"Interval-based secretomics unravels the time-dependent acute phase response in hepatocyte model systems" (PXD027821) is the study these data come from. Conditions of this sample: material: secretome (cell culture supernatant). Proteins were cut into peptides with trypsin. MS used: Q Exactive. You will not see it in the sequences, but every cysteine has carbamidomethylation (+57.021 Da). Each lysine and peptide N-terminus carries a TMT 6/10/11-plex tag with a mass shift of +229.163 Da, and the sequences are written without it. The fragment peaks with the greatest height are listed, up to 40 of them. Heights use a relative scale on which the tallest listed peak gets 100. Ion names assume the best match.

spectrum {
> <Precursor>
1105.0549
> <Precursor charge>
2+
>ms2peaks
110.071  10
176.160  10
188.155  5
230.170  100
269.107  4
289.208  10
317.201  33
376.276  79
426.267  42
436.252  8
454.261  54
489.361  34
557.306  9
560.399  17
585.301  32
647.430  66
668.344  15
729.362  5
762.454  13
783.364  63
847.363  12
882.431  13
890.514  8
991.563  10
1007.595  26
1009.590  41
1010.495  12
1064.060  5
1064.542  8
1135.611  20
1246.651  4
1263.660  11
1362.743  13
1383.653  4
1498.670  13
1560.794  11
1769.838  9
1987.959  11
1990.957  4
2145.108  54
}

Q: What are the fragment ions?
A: 230.170 is cleaved tag, 376.276 is y1, 647.430 is y4, 783.364 is b5-CH4SO, 454.261 is b2, 426.267 is a2, 489.361 is y2, 317.201 is b1, 585.301 is b3, 1135.611 is y9, 560.399 is y3, 1498.670 is b12-CH4SO, 1362.743 is y11, 882.431 is b6-CH4SO, 762.454 is y5, 847.363 is b5, 1010.495 is b7-CH4SO, 991.563 is y7, 110.071 is H immonium, 289.208 is a1, 557.306 is a3, 1769.838 is b15-CH4SO, 436.252 is b2-H2O, 890.514 is y6, 269.107 is int(HM), 1246.651 is y10-NH3, 1383.653 is b11-CH4SO

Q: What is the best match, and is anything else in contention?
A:
  SHMM[+15.9949]DVQGSTQDSAIK: very strong, 98%

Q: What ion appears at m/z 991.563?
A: m/z 991.563, ion y7, the last 7 residues (TQDSAIK), charge 1+.